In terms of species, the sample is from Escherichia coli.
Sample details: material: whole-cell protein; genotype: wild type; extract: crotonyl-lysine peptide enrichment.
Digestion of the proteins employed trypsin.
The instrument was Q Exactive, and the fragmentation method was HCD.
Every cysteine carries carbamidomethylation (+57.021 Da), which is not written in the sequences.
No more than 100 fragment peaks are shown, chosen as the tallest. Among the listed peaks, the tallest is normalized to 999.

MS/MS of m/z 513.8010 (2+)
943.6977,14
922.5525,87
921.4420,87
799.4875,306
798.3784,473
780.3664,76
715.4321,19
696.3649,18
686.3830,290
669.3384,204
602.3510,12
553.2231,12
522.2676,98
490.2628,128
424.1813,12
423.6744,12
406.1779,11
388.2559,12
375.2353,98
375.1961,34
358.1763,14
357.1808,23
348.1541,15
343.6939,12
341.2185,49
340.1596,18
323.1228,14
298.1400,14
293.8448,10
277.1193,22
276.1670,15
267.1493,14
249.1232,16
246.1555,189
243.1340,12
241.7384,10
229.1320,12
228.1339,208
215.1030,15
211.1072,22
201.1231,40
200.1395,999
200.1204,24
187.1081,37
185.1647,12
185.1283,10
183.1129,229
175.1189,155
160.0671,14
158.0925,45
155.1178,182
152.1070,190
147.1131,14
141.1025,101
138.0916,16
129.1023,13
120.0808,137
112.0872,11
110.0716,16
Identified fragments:
175.1189	y1 +R
276.1670	y2 +T
375.2353	y3 +V
490.2628	y4 +D
686.3830	y5 +K(+68.03)
343.6939	y5++
228.1339	b2 +NL
341.2185	b3 +L
158.0925	y1-NH3
211.1072	b2-NH3
200.1395	a2
183.1129	int VT-H2O
187.1081	int DV-CO
201.1231	int VT
215.1030	int DV
112.0872	R-NH3 immonium
Best match: NLLK(+68.03)DVTR (0.99)
Modifications: crotonylation on K4
Share of listed intensity explained: 47%
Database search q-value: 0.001
Species: Escherichia coli
Observed mass: 1025.587 Da
Residues whose order the peaks leave open: N1-L2
Probably co-isolated: NIEFFEAR, 2+, precursor 513.26. Ions: y2 246.1555, y3 375.1961, y4 522.2676, y5 669.3384, y6 798.3784